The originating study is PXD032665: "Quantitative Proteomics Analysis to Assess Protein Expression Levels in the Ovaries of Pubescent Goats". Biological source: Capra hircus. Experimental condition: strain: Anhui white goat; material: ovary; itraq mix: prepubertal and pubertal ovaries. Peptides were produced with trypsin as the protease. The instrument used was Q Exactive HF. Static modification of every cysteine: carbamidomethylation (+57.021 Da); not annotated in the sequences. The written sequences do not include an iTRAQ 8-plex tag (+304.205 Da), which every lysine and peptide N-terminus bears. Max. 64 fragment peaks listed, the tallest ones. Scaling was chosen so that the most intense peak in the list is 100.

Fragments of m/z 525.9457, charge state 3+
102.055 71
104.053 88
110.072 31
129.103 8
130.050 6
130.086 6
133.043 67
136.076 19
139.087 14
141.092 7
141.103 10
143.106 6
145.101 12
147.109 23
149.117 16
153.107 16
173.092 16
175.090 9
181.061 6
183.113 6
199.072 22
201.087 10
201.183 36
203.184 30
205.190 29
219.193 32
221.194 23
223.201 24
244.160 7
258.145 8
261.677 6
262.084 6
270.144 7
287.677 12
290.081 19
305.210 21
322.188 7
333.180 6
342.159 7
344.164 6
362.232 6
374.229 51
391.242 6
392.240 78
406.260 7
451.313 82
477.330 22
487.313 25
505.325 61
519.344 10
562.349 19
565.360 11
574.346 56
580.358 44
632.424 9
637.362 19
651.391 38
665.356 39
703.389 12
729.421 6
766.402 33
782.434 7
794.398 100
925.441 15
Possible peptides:
- SLCEMAEK | 99%
Mods: only the fixed ones | Explained intensity: 58% | Backbone bonds with an ion: 7 of 7 | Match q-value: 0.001 | Residues the ladder does not order: none
What each peak is: 794.398: b4; 104.053: immonium M; 451.313: y1; 392.240: b1; 102.055: immonium E; 133.043: immonium C(cam); 505.325: b2; 580.358: y2; 665.356: b3; 651.391: y3; 766.402: a4; 487.313: b2-H2O; 477.330: a2; 305.210: whole tag; 562.349: y2-H2O; 637.362: a3; 290.081: internal-CE; 173.092: internal-AE-CO; 925.441: b5; 201.087: internal-AE; 782.434: y4; 262.084: internal-CE-CO